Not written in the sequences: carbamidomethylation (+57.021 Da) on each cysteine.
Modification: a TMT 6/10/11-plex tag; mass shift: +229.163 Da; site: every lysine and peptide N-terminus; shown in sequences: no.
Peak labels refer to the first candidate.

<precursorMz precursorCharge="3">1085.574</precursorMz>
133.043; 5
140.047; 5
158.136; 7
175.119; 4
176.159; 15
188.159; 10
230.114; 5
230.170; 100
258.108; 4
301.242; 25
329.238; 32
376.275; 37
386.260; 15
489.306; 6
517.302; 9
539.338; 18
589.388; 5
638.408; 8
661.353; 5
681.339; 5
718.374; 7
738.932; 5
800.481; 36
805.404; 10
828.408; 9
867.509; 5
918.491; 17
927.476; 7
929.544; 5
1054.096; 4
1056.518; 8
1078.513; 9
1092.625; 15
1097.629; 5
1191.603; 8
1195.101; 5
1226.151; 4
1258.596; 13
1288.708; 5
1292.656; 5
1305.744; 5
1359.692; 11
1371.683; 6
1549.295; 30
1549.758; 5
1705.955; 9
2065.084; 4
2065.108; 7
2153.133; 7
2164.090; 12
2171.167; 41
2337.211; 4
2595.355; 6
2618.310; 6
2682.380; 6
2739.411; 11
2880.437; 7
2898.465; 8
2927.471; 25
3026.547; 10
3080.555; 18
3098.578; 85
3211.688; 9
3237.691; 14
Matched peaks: 230.17 [cleaved tag], 376.28 [y1], 329.24 [b1], 301.24 [a1], 539.34 [y2], 918.49 [b8], 1092.63 [y8], 386.26 [b2], 805.40 [b7], 517.30 [b3], 1078.51 [b9], 1705.96 [y14], 638.41 [y3], 1191.60 [b10], 718.37 [b6], 489.31 [a3], 661.35 [b5], 1288.71 [y10-17], 1549.76 [b13], 230.11 [int. GTA], 1305.74 [y10], 1292.66 [b11], 133.04 [imm. C(cam)], 867.51 [y6], 2337.21 [y19]
Candidate: VGMGSGSICITQEVMAVGRPQGTAVYK
Posterior probability: 0.99
Formula: C134[13C]8H238N36[15N]2O42S3
Calculated mass: 3253.7027 Da
Share of listed intensity explained: 43%
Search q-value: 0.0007
Measured neutral mass: 3253.700 Da

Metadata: Material from Nematostella vectensis was analysed. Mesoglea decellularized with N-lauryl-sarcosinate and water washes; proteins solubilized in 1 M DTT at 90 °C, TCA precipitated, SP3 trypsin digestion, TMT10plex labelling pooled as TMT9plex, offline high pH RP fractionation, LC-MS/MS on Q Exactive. Experimental condition: material: decellularized mesoglea (extracellular matrix). The proteins had been digested by trypsin. Source instrument: Q Exactive.